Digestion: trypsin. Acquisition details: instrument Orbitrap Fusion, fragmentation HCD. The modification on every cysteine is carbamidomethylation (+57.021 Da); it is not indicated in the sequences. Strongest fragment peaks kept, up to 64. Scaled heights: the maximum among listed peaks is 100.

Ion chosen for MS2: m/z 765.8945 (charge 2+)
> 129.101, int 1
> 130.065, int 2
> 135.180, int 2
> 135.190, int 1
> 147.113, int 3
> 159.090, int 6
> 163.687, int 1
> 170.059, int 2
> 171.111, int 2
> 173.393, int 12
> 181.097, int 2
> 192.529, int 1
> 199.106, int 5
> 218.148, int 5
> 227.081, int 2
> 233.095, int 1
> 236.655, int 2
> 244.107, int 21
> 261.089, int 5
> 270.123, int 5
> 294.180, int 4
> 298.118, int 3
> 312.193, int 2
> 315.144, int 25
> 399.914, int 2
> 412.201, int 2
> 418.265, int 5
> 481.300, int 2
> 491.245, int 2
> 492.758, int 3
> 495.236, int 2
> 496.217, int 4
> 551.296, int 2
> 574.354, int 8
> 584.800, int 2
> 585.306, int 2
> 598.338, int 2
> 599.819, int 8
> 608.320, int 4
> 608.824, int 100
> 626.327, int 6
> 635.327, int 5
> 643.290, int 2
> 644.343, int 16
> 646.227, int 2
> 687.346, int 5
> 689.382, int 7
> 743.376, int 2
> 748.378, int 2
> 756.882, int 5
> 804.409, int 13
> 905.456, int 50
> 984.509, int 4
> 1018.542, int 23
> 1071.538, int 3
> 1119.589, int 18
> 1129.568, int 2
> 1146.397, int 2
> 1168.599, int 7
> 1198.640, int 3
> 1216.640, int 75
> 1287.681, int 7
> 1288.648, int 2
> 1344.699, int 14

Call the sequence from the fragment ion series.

The 2+ precursor at m/z 765.8945 corresponds to a neutral mass of 1529.774 Da.

y-ion ladder, read starting at the C-terminus, from H2O plus a proton (19.018):
y1 147.113: +128.095 = K
y2 218.148: +71.035 = A
y4 418.265: +200.117 = a gap (could be L/I + S, or T + V, in either order)
y? 574.354: +156.089 = a gap (could be R, or G + V, in either order)
y? 689.382: +115.028 = D
y? 804.409: +115.027 = tentatively D
y? 905.456: +101.047 = T
y? 1018.542: +113.086 = L/I
y? 1119.589: +101.047 = T
y? 1216.640: +97.051 = P
y? 1287.681: +71.041 = A
y? 1344.699: +57.018 = G
Going from the last y ion to the whole peptide (MH+): 186.08 = W

b ladder as read from the N-terminus, with a proton (1.007) as the base:
b2 244.107: +243.100 = a gap (could be D + Q, or E + N, or G + W, in either order)
b3 315.144: +71.037 = A
b4 412.201: +97.057 = P
b6 626.327: +214.126 = a gap (could be L/I + T, in either order)

Partial sequence: WGAPTLT(115.027 Da)D(156.089 Da)(200.117 Da)AK. Mass does not tell L from I, so L stands for either.

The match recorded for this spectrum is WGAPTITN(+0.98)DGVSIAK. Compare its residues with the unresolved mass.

The gap of 115.027 is N(+0.98), calculated 115.027.
The gap of 156.089 is GV, calculated 156.090.
The gap of 200.117 is SI, calculated 200.116.
The whole peptide comes to 1529.773 Da, against 1529.774 measured.

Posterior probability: 99%
Assigned peaks:
- y1-H2O, 129.101
- y1, 147.113
- immonium W, 159.090
- internal PT-CO, 171.111
- internal PT-H2O, 181.097
- internal PT, 199.106
- y2, 218.148
- b2, 244.107
- internal PTI-H2O, 294.180
- internal PTI, 312.193
- b3, 315.144
- b4, 412.201
- y4, 418.265
- b5-H2O, 495.236
- y11-H2O^2+, 551.296
- y6, 574.354
- a6, 598.338
- y12-H2O^2+, 599.819
- b6-H2O, 608.320
- y12^2+, 608.824
- b6, 626.327
- internal PTITN(+0.98)D, 643.290
- y13^2+, 644.343
- y7, 689.382
- prec-H2O^2+, 756.882
- y8, 804.409
- y9, 905.456
- y10, 1018.542
- y11, 1119.589
- y12-H2O, 1198.640
- y12, 1216.640
- y13, 1287.681
- y14, 1344.699